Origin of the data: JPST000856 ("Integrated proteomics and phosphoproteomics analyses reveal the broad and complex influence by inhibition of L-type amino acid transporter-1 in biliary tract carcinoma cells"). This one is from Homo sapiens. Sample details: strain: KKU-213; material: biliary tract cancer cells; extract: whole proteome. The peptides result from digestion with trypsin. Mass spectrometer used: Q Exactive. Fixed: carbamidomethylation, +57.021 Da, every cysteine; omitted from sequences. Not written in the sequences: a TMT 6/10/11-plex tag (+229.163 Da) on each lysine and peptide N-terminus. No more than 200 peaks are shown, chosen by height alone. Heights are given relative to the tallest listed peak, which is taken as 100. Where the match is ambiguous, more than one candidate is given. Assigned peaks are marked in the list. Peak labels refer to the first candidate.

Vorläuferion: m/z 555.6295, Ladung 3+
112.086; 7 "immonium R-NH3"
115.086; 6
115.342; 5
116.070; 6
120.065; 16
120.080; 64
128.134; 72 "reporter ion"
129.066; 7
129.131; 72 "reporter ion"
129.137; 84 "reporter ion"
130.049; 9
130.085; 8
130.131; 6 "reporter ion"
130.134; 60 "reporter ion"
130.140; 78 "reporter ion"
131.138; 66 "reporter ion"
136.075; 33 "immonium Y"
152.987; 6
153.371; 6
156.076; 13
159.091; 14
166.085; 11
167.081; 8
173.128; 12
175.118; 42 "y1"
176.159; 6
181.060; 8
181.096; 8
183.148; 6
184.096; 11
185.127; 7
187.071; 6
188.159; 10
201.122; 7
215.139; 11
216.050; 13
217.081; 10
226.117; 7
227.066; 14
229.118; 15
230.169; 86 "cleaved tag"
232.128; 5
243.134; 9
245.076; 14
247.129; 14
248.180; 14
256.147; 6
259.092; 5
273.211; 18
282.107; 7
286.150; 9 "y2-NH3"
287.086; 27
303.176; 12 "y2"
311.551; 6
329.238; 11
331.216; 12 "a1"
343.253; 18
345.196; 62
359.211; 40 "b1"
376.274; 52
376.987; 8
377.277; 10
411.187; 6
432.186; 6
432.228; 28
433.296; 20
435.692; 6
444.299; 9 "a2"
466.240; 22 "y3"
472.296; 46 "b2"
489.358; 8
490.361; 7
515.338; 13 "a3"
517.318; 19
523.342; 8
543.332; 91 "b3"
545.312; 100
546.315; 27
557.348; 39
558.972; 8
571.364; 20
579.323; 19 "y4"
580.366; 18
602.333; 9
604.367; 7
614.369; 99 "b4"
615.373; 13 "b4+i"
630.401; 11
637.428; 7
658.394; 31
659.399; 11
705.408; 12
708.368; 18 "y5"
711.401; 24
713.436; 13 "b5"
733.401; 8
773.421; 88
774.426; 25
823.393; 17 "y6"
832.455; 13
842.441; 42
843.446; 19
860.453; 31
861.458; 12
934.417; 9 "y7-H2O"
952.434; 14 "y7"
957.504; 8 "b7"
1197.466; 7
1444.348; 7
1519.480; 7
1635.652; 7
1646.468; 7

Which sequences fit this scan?
ELAAVEDELYQR (prob. 99%)

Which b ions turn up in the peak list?
b1, b2, b3, b4, b5 and b7.